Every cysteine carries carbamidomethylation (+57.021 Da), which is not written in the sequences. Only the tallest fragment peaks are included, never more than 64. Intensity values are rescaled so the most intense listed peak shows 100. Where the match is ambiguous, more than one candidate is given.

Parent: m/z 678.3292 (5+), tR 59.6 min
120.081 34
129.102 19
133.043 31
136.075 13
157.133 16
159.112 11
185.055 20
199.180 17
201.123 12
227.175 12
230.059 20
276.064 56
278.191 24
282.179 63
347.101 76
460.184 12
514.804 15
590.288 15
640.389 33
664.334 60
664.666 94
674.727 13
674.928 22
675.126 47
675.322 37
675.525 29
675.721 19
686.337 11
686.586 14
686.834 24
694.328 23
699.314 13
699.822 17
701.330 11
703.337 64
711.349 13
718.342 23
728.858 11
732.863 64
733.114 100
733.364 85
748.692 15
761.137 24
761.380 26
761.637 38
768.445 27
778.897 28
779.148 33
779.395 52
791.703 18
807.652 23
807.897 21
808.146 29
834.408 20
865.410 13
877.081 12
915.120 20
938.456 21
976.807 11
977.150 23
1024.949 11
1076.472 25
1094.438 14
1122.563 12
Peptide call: CDAISVLEKEHDYRDEHFDFIQSHIRK
Posterior probability: 90%
Modifications: only the fixed ones; Theoretical neutral mass: 3386.6102 Da; Error: -0.2 ppm; Matched intensity: 42%; Neutral mass: 3386.610 Da
Identified fragments:
m/z 120.081: Imm-F
m/z 129.102: y1-H2O+
m/z 133.043: a1+
m/z 136.075: Imm-Y
m/z 276.064: b2+
m/z 347.101: b3+
m/z 460.184: b4+
m/z 514.804: y8++
m/z 640.389: y5+
m/z 664.334: y15+++
m/z 664.666: y15+++ iso1
m/z 674.727: parent-H2O^5
m/z 674.928: parent-NH3^5
m/z 675.126: parent-NH3^5 iso1
m/z 675.322: parent-NH3^5 iso2
m/z 675.525: parent-NH3^5 iso3
m/z 699.314: b12++
m/z 768.445: y6+
m/z 778.897: y12++
m/z 779.395: y12++ iso1
m/z 877.081: y20+++
m/z 976.807: y23+++
m/z 977.150: y23+++ iso1

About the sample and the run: Taxon: Homo sapiens. Conditions of this sample: extract: whole proteome; method: triplex SILAC (light/medium/heavy), basic reversed-phase fractionation, Q Exactive; silac mix: light lenalidomide 1 uM, medium lenalidomide 10 uM, heavy DMSO; fraction: 09. Enzyme: trypsin. Method used for fragmentation: HCD.